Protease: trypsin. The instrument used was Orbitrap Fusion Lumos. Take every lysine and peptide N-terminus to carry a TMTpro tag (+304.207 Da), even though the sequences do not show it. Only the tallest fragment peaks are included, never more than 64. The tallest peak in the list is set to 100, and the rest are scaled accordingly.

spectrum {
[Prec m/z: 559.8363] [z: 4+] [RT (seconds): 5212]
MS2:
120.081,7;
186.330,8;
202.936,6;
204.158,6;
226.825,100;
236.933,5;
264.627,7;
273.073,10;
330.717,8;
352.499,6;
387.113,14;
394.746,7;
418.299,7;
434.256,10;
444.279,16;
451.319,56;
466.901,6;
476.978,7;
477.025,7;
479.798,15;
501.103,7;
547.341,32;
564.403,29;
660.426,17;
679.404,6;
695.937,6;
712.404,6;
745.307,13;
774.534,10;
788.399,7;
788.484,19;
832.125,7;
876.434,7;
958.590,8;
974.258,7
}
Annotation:
b1+: 434.256
y1+: 451.319
b2+: 547.341
y2+: 564.403
b3+: 660.426
y4+: 774.534
b4+: 788.484
b6+: 958.590
Best match: ELIQVAM[Oxidation]AQASPLIK (80%); alternatively ELIQVAMAQSSPLIK (10%)
The evidence is split between these peptides.